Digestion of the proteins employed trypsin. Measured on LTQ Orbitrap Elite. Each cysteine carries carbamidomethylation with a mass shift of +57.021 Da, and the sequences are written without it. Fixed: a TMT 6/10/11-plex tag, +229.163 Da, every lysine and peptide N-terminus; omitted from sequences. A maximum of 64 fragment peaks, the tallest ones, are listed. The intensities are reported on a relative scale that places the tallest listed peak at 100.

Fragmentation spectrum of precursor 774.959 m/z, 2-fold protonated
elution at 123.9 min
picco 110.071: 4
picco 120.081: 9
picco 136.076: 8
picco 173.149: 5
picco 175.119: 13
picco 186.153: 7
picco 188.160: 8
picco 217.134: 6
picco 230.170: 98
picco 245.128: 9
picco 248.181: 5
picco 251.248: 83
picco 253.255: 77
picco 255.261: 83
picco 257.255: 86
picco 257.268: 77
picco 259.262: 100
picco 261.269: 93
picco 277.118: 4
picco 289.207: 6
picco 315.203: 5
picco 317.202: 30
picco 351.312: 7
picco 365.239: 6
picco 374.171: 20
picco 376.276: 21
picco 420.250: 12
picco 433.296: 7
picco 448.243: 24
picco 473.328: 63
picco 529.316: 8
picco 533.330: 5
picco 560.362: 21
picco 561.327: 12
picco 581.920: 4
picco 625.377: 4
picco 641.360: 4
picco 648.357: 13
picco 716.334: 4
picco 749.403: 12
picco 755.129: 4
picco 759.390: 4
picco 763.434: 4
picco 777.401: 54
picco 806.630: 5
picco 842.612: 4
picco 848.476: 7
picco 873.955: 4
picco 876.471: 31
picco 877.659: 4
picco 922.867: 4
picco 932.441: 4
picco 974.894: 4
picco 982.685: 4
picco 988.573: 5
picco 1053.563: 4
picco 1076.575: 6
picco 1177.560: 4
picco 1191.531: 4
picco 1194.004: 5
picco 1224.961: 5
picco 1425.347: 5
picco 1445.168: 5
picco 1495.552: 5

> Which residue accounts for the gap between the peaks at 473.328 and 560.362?
gap=87.034; residue=serine (S); residue mass=87.032

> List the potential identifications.
SMISEVISPK
Match probability: 0.99
Next best: n/a

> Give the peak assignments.
376.276,y(1)
473.328,y(2)
560.362,y(3)
317.202,b(1)
448.243,b(2)
561.327,b(3)
648.357,b(4)
777.401,b(5)
876.471,b(6)
759.390,b(5)-H2O
289.207,a(1)
420.250,a(2)
533.330,a(3)
749.403,a(5)
848.476,a(6)
230.170,whole tag

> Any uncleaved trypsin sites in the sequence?
No, none.

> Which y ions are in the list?
y1, y2 and y3.

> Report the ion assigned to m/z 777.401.
m/z 777.401 = b(5); the first 5 residues (SMISE), charge 1+.

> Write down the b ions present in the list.
b1, b2, b3, b4, b5 and b6.